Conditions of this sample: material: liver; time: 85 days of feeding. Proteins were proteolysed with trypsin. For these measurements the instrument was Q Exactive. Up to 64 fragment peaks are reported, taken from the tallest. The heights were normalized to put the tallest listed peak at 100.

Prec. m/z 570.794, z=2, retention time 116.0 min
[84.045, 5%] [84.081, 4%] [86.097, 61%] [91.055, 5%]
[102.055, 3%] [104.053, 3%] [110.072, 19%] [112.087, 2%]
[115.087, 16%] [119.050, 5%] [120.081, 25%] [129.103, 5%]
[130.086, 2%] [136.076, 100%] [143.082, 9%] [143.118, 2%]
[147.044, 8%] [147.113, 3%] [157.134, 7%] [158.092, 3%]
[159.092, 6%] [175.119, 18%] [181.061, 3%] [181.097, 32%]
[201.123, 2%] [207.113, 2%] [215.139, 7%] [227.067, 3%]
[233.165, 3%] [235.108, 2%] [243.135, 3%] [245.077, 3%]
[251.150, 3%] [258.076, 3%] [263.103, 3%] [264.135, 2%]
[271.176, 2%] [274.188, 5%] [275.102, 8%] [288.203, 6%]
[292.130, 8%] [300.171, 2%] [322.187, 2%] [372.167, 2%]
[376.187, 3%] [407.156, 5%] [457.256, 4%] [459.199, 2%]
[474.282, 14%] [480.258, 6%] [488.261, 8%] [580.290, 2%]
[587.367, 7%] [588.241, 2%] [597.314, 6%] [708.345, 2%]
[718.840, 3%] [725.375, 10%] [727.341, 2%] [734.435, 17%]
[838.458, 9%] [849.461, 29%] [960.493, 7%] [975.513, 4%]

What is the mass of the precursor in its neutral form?
The value is 1139.573 Da, the product of (m/z − 1.00728) and 2.

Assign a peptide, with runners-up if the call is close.
1. YQDFLWLR (confidence 99%)

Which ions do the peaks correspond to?
175.12 y1; 288.20 y2; 474.28 y3; 587.37 y4; 734.44 y5; 849.46 y6; 292.13 b2; 407.16 b3; 158.09 y1-NH3; 271.18 y2-NH3; 457.26 y3-NH3; 960.49 y7-NH3; 480.26 y7-H2O++; 275.10 b2-NH3; 264.14 a2; 235.11 int. DF-CO; 263.10 int. DF; 300.17 int. LW; 376.19 int. DFL; 84.05 imm Q-NH3; 86.10 imm L/I; 112.09 imm R-NH3; 120.08 imm F; 136.08 imm Y; 159.09 imm W
Probable co-eluting peptide: AALEDSFHLQQFFR (3+, m/z 570.29): 143.08 b2; 322.19 y2; 597.31 y4; 725.38 y5; 838.46 y6; 975.51 y7